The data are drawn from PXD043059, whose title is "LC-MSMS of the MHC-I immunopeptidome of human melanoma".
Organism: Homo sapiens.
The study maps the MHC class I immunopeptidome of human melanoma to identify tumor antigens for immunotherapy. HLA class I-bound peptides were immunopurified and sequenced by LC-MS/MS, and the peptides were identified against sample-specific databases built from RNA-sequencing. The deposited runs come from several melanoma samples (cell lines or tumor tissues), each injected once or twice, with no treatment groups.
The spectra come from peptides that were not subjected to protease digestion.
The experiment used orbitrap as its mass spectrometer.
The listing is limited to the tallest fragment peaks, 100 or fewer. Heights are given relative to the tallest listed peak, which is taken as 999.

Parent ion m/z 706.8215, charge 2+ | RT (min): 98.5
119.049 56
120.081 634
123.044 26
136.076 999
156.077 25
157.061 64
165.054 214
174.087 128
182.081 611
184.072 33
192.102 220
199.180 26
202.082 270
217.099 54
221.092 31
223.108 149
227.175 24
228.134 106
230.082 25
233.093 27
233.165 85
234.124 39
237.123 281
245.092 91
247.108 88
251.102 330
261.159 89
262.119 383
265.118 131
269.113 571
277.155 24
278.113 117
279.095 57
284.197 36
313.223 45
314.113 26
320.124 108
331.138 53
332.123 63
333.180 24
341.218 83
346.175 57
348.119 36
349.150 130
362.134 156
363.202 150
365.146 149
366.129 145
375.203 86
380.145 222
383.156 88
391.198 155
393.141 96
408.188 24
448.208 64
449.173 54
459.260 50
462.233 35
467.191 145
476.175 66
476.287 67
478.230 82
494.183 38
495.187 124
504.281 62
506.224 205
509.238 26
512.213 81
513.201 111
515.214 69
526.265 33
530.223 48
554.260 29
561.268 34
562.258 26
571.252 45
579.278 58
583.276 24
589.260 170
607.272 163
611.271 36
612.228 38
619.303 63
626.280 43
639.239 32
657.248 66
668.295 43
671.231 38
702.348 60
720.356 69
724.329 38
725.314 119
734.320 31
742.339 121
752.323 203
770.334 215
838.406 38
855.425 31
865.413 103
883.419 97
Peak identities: 182.081 y(1) +Y | 269.113 y(2) +S | 383.156 y(3) +N | 530.223 y(4) +F | 265.118 b(2) +YT | 380.145 b(3) +D | 657.248 b(6) +YGG | 770.334 b(7) +L | 883.419 b(8) +I | 251.102 y(2)-H2O | 365.146 y(3)-H2O | 366.129 y(3)-NH3 | 512.213 y(4)-H2O | 513.201 y(4)-NH3 | 626.280 y(5)-NH3 | 247.108 b(2)-H2O | 362.134 b(3)-H2O | 639.239 b(6)-H2O | 752.323 b(7)-H2O | 865.413 b(8)-H2O | 237.123 a(2) | 742.339 a(7) | 855.425 a(8) | 174.087 internal-NS-CO | 184.072 internal-NS-H2O | 199.180 internal-LI-CO | 202.082 internal-NS | 221.092 internal-YG | 227.175 internal-LI | 228.134 internal-GGL | 233.165 internal-IF-CO | 234.124 internal-FN-CO | 261.159 internal-IF | 262.119 internal-FN | 278.113 internal-YGG | 279.095 internal-DY | 284.197 internal-GLI | 331.138 internal-FNS-H2O | 341.218 internal-GGLI | 349.150 internal-FNS | 375.203 internal-IFN | 391.198 internal-YGGL | 393.141 internal-DYGG | 462.233 internal-IFNS | 120.081 imm F | 136.076 imm Y
Likeliest peptide: YTDYGGLIFNSY
Confidence: high
Chemical formula: C67H89N13O21
Matched intensity: 67%
Bond coverage: 8 of 11
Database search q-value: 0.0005
From protein: Cytochrome c oxidase subunit 2 (MT-CO2, P00403)
Residues the ladder does not order: Y1-T2, Y4-G6